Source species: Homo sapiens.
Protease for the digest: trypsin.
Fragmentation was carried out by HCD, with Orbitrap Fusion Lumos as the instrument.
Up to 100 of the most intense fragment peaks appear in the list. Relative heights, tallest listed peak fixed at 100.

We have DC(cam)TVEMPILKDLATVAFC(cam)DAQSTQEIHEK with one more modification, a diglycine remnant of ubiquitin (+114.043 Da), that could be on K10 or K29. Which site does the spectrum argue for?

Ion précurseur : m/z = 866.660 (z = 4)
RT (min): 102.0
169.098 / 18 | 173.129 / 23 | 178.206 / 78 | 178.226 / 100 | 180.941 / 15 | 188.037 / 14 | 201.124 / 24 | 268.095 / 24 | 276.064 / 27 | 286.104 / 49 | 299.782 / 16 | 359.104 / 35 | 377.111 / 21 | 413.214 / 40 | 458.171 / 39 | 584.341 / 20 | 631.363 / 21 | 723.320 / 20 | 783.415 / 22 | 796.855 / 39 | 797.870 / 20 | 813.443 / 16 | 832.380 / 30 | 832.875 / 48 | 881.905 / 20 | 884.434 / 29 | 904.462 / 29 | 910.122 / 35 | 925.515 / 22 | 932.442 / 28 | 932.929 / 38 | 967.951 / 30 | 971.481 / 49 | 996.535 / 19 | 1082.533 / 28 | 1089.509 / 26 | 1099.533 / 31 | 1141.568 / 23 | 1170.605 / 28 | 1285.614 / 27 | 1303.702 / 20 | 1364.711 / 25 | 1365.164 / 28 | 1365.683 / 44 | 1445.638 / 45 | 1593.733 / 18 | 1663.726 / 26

y3 at 413.214, y8 at 971.481 and y12 at 1445.638 can be matched with the modification on K10, but not with it on K29. Site = K10; peptide = DC(cam)TVEMPILK(gg)DLATVAFC(cam)DAQSTQEIHEK.

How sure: 99%
Peaks accounted for: y3 at 413.214, y7 at 884.434, y8 at 971.481, y9 at 1099.533, y11 at 1285.614, y12 at 1445.638, y12++ at 723.320, y13++ at 796.855, y14 at 1663.726, y14++ at 832.380, y15++ at 881.905, y16++ at 932.442, y17++ at 967.951, y23++ at 1364.711, y23+++ at 910.122, b2 at 276.064, b3 at 377.111, b3-H2O at 359.104, b4-H2O at 458.171, internal-TV-CO at 173.129, internal-TV at 201.124, internal-ILK(gg)D at 584.341, y14++ 13C at 832.875